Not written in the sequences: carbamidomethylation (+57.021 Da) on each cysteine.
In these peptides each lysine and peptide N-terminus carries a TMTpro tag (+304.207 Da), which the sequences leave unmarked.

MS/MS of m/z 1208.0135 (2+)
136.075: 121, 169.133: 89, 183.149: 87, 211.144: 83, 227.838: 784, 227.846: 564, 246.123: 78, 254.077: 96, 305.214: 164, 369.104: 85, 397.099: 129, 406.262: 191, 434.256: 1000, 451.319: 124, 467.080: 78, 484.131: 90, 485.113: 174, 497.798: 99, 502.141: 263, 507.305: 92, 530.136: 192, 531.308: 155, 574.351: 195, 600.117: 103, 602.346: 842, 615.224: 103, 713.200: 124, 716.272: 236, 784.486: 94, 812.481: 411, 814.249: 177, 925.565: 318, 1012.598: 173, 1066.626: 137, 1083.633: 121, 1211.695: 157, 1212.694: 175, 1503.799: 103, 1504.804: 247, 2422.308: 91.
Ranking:
* EPAPLLSAQYETLS[+79.9663]DS[+79.9663]DD [high]
Formula: C91[13C]7H154N20[15N]2O44P2; Precursor error: -0.6 ppm; Share of listed intensity explained: 56%; Cleavages seen: 9 of 17; Protein: Nuclear receptor corepressor 1 (NCOR1, O75376); Species: Homo sapiens; Observed mass: 2414.012 Da; Order taken from the database: P4-L5, Y10-E11, T12-D18
What each peak is: 136.08: Y immonium; 183.15: PL-CO internal; 211.14: PL internal; 305.21: whole tag; 406.26: a1; 434.26: b1; 531.31: b2; 574.35: a3; 600.12: y5-H3PO4; 602.35: b3; 713.20: y6-H3PO4; 784.49: a5; 812.48: b5; 814.25: y7-H3PO4; 925.57: b6; 1012.60: b7; 1083.63: b8; 1211.70: b9; 1212.69: b9 13C; 1503.80: b11

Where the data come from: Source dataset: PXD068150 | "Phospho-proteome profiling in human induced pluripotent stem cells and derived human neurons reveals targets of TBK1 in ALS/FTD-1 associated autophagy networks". The sample was prepared from Homo sapiens. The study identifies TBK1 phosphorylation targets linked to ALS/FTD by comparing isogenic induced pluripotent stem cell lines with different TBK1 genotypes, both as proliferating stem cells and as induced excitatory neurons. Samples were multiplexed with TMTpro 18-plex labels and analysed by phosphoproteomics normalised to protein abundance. Conditions of this sample: method: TMTpro 18-plex, Orbitrap HCD MS2. Peptides were produced with trypsin as the protease. The technique used to fragment the peptides was HCD.